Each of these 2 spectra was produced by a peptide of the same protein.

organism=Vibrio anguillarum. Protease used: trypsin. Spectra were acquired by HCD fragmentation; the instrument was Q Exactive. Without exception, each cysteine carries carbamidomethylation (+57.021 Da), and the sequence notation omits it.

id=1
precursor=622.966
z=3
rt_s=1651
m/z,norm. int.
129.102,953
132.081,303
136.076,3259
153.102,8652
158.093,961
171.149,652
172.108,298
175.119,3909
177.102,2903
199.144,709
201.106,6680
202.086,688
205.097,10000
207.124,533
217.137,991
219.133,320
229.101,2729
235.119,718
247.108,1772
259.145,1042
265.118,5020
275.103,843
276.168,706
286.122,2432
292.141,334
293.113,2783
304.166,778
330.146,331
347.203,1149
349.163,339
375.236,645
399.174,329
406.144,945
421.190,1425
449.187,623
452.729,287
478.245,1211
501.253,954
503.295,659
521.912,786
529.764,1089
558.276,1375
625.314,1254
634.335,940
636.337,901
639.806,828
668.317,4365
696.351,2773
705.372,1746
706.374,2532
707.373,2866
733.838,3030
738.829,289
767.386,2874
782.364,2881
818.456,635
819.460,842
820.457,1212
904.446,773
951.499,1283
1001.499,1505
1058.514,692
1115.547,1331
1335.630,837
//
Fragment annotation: imm(Y) = 136.076, y1-NH3 = 158.093, y1 = 175.119, a2 = 177.102, int(PM-CO) = 201.106, b2 = 205.097, int(PH-CO) = 207.124, int(PM) = 229.101, int(PH) = 235.119, y2 = 276.168, int(PMG) = 286.122, int(GPH) = 292.141, b3 = 304.166, y3 = 347.203, int(GGPH) = 349.163, int(AAFM) = 421.190, int(PMGY) = 449.187, y8^2+ = 452.729, y4 = 478.245, y9^2+ = 501.253, y15^3+ = 521.912, y10^2+ = 529.764, y11^2+ = 558.276, y5 = 625.314, y12^2+ = 639.806, y13^2+ = 668.317, y6 = 696.351, y14^2+ = 733.838, y7 = 767.386, y15^2+ = 782.364, y8 = 904.446, y9 = 1001.499, y10 = 1058.514, y11 = 1115.547, y13 = 1335.630
Proposed peptide: FGVPMGYGGPHAAFMATR
Probability: 99%

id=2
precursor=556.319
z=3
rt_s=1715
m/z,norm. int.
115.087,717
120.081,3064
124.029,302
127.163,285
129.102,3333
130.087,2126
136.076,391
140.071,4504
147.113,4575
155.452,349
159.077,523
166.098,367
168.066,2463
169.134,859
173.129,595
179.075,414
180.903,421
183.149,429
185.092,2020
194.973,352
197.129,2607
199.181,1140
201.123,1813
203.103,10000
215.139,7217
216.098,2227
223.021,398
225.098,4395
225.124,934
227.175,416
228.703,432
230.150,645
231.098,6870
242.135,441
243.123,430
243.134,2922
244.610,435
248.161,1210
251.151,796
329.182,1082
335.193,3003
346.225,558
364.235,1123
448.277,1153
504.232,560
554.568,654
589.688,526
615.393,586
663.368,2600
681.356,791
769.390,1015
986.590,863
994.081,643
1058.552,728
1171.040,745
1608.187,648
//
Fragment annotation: y1-H2O = 129.102, y1-NH3 = 130.087, y1 = 147.113, a2 = 203.103, y2-H2O = 230.150, b2 = 231.098, y2 = 248.161, int(LSQ) = 329.182, y3 = 335.193, int(LLH) = 364.235, y4 = 448.277, y6 = 663.368, b6 = 681.356, y9 = 986.590
Proposed peptide: TELLHSPLLSQLSTK
Probability: 99%

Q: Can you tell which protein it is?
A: Glycine dehydrogenase (decarboxylating) (gcvP, A0AAW4AYF6).

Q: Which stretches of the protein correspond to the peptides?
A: TELLHSPLLSQLSTK (2-16), FGVPMGYGGPHAAFMATR (276-293).

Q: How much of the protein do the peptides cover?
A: Out of 959 residues, 33; that is 3%.